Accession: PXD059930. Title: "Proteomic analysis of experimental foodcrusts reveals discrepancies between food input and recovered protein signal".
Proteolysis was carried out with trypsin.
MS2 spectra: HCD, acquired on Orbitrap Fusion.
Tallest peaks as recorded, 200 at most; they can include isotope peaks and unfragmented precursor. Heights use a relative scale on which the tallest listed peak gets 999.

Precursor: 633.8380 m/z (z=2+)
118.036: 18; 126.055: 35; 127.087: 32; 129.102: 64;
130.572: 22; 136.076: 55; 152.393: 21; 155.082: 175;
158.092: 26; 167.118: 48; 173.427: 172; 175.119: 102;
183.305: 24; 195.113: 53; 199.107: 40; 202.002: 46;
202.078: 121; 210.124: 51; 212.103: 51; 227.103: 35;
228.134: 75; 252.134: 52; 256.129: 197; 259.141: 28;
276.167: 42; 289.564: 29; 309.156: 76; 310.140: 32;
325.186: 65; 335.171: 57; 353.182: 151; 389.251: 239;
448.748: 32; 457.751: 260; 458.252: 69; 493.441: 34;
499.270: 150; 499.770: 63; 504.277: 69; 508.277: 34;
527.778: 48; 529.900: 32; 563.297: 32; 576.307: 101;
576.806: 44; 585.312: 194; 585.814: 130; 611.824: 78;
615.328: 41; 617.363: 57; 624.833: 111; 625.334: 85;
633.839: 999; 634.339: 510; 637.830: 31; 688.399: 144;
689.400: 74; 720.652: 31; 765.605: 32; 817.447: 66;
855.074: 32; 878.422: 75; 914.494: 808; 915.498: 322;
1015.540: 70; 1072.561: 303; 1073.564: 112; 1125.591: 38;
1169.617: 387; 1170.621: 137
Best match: PPGTPEAIDITR
Est. probability: 99%
Modifications: none
Chemical formula: C55H91N15O19
Mass error: -0.1 ppm
Matched intensity: 84%
Backbone bonds with an ion: 11 of 11
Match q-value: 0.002
Neutral mass: 1265.661 Da
Termini: one end was not made by the enzyme
Peak annotations: int PG-CO = 127.087 | int PG = 155.082 | y1-NH3 = 158.092 | a2 = 167.118 | y1 = 175.119 | b2 = 195.113 | int TP = 199.107 | int PE = 227.103 | b3 = 252.134 | int PGT = 256.129 | y2-NH3 = 259.141 | y2 = 276.167 | a4 = 325.186 | b4-H2O = 335.171 | b4 = 353.182 | y3 = 389.251 | y8-H2O^2+ = 448.748 | y8^2+ = 457.751 | y8^2+ 13C = 458.252 | y9-H2O^2+ = 499.270 | y9-H2O^2+ 13C = 499.770 | y4 = 504.277 | y9^2+ = 508.277 | y10-H2O^2+ = 527.778 | y11-H2O^2+ = 576.307 | y11-H2O^2+ 13C = 576.806 | y11^2+ = 585.312 | y11^2+ 13C = 585.814 | y5 = 617.363 | p-H2O^2+ = 624.833 | p-H2O^2+ 13C = 625.334 | p^2+ = 633.839 | p^2+ 13C = 634.339 | y6 = 688.399 | y6 13C = 689.400 | y7 = 817.447 | b9 = 878.422 | y8 = 914.494 | y8 13C = 915.498 | y9 = 1015.540 | y10 = 1072.561 | y10 13C = 1073.564 | y11 = 1169.617 | y11 13C = 1170.621